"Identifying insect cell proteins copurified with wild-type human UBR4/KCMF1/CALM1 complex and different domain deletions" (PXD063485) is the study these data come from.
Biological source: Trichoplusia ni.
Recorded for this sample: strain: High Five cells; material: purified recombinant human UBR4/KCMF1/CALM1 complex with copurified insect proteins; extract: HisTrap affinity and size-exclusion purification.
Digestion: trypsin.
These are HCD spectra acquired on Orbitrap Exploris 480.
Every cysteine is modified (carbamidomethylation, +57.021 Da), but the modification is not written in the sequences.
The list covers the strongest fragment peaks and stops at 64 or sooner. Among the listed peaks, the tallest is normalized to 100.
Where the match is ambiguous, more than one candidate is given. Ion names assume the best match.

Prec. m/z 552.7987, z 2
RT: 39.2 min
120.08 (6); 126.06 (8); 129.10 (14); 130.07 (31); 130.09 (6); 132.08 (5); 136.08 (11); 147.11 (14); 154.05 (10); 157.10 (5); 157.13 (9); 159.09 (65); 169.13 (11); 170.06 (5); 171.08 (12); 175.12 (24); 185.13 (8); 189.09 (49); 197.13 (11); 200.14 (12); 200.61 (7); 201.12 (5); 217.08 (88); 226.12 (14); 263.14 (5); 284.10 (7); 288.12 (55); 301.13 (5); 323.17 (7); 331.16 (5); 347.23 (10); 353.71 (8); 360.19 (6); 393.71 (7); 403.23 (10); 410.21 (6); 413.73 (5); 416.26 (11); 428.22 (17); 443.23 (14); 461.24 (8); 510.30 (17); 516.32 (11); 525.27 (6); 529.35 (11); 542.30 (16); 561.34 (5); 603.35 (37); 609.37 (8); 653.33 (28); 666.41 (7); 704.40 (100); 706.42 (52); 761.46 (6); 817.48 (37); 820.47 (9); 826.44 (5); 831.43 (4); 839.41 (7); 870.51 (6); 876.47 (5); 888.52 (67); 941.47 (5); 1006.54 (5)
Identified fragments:
175.12  y1
403.23  y3
516.32  y4
603.35  y5
704.40  y6
817.48  y7
888.52  y8
217.08  b2
288.12  b3
870.51  y8-H2O
189.09  a2
157.13  internal AL-CO
185.13  internal AL
201.12  internal SL
Hits:
* SEALTSLVER (confidence 0.99)
Modifications: none
Theoretical neutral mass: 1103.5823 Da
Error: +0.5 ppm
Bond coverage: 7 of 9
From protein: Eukaryotic translation initiation factor 3 subunit E (LOC113502235, A0A7E5WFR3)
Taxon: Trichoplusia ni
Residues the ladder does not order: S1-E2, V8-E9